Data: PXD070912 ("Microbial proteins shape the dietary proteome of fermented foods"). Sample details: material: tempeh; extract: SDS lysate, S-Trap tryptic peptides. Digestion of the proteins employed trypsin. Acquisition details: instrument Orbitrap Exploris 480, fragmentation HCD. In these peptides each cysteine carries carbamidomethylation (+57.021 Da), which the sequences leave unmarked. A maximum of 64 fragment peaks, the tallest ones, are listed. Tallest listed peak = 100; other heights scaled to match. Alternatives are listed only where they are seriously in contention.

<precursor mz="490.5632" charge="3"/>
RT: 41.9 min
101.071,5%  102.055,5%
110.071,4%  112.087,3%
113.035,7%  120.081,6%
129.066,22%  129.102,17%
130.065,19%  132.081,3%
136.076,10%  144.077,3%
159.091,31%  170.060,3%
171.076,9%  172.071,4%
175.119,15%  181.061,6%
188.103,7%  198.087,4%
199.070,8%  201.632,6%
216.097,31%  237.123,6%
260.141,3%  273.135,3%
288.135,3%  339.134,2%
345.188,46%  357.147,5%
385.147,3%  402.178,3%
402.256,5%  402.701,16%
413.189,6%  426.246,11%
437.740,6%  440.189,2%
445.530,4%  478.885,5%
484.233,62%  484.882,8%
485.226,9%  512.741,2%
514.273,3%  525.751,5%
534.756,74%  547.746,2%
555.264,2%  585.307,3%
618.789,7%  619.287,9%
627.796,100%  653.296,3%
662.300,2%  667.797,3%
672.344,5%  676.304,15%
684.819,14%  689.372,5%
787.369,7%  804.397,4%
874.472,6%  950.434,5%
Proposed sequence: TNWTYDSAEARR
Conf.: 0.99
Elemental formula: C62H92N20O22
Matched intensity: 74%
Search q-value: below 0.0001
Labelled peaks:
- Imm-E, 102.055
- Imm-R-NH3, 112.087
- Imm-Y, 136.076
- Imm-W, 159.091
- y1, 175.119
- a2, 188.103
- b2-H2O, 198.087
- b2-NH3, 199.070
- y3 2+, 201.632
- b2, 216.097
- internal-WT-CO, 260.141
- internal-WT, 288.135
- y6 2+, 345.188
- b3-NH3, 385.147
- b3, 402.178
- y3, 402.256
- y7 2+, 402.701
- y8 2+, 484.233
- parent-NH3 3+, 484.882
- y4-NH3, 514.273
- y9-H2O 2+, 525.751
- y9 2+, 534.756
- y5-NH3, 585.307
- y10-H2O 2+, 618.789
- y10-NH3 2+, 619.287
- y10 2+, 627.796
- y6-NH3, 672.344
- y11-NH3 2+, 676.304
- y11 2+, 684.819
- y6, 689.372
- y7-NH3, 787.369
- y7, 804.397
- y8-NH3, 950.434